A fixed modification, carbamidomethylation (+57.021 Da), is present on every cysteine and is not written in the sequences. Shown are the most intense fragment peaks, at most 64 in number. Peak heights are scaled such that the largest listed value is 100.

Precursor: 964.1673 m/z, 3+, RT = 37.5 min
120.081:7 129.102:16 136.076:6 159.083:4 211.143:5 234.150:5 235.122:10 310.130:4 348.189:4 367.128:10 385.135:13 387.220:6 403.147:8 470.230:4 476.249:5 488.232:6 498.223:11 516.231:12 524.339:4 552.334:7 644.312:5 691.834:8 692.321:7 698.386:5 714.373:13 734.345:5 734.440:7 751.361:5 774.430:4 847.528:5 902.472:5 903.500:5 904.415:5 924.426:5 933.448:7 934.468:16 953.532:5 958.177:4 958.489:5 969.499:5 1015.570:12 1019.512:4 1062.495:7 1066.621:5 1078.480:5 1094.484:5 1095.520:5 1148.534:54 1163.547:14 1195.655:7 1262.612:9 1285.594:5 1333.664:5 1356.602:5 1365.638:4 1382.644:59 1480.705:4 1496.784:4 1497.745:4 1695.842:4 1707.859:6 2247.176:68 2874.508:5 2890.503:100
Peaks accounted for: 120.08 is imm F, 129.10 is y1-H2O, 211.14 is int(PL), 235.12 is int(PH), 348.19 is y3, 385.14 is b4-H2O, 403.15 is b4, 476.25 is y5, 498.22 is b5-H2O, 516.23 is b5, 691.83 is y13 2+, 698.39 is b13 2+, 734.35 is y7-NH3, 751.36 is y7, 953.53 is b9, 958.18 is parent-H2O 3+, 958.49 is parent-NH3 3+, 969.50 is y18 2+, 1066.62 is b10, 1148.53 is y11, 1195.66 is b11, 1285.59 is y12, 1365.64 is y13-NH3, 1382.64 is y13, 1695.84 is y16, 2247.18 is y21, 2890.50 is parent
What it could be:
- EDGTLKPLVIELSLPHPQGDQFGANSK | 99%
Mods: none
Mass error: -2.5 ppm
Share of listed intensity explained: 65%
Backbone bonds with an ion: 13 of 26
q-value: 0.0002
Neutral mass: 2889.480 Da

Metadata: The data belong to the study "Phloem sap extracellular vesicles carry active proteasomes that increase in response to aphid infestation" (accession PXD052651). The origin of the sample is Cucumis melo var. momordica. Experimental condition: material: phloem sap extracellular vesicles. Proteins were cut into peptides with trypsin. Instrument = TripleTOF 5600.